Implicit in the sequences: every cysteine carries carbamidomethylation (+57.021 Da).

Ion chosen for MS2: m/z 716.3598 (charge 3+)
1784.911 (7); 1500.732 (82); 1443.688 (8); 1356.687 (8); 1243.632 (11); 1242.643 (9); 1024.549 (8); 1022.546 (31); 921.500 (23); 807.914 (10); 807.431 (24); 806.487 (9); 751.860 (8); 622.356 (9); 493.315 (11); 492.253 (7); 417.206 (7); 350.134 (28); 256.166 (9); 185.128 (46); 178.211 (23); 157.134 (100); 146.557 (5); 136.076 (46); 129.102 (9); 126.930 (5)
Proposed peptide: AIADYLGSNGYTDALEAFKK (very high, 99%)
Formula: C97H147N23O32; Theoretical neutral mass: 2146.0582 Da; Error: -0.3 ppm; Intensity explained: 79%; Bonds covered: 11 of 19; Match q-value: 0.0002; Precursor neutral mass: 2146.058 Da
Ions assigned:
129.102: y1-H2O
136.076: immonium Y
157.134: a2
185.128: b2
256.166: b3
350.134: ADY internal
493.315: y4
622.356: y5
806.487: y7
921.500: y8
1022.546: y9
1242.643: y11
1356.687: y12
1443.688: y13
1500.732: y14

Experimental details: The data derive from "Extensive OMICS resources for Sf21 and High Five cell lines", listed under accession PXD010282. The study covers Spodoptera frugiperda and Trichoplusia ni. The sample: strain: High Five; material: cells; extract: tryptic peptides, high pH reversed-phase prefractionated; method: MaxQuant Andromeda peak list, HCD FTMS. The protein sample was treated with trypsin for digestion. Fragment m/z values are singly charged equivalents where a charge could be assigned, and as recorded otherwise.